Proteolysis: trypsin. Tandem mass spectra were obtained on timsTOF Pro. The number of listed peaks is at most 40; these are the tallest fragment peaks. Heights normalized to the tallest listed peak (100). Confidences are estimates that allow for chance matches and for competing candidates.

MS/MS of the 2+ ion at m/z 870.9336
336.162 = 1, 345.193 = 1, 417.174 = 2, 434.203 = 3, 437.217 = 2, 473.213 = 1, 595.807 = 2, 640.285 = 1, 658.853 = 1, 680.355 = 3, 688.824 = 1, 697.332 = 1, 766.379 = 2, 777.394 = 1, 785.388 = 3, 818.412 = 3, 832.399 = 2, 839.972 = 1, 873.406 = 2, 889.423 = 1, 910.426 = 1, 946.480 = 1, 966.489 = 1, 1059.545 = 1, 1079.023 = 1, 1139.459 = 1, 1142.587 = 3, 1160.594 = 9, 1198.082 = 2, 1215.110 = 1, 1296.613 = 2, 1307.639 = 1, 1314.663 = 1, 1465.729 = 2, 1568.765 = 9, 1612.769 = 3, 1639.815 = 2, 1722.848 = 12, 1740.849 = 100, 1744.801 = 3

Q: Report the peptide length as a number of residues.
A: Peptide length = 14 residues.

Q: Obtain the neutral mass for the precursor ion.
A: The m/z less the proton mass (1.00728), all multiplied by 2, is 1739.853 Da.

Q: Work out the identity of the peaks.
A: 417.174 b4-NH3, 434.203 b4, 680.355 y5, 777.394 b7-H2O, 946.480 y7, 1059.545 y8, 1142.587 y9-H2O, 1160.594 y9, 1307.639 y10, 1465.729 b12, 1568.765 y12, 1639.815 y13, 1740.849 parent

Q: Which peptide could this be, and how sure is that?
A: {"TAFNFTLEHFEKEK": 0.99}

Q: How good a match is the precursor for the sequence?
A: We calculate m/z 870.9332, so the error is +0.4 ppm.

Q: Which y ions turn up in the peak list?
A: y5, y7, y8, y9, y10, y12 and y13.

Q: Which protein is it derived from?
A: Lipopolysaccharide export system permease protein (SAMN05444388_10323, A0A1M5KD51), residues 174 to 187 (shared; other genes: 1).

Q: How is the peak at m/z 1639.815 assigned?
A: You are looking at y13 at m/z 1639.815, which corresponds to the last 13 residues (AFNFTLEHFEKEK), charge 1+.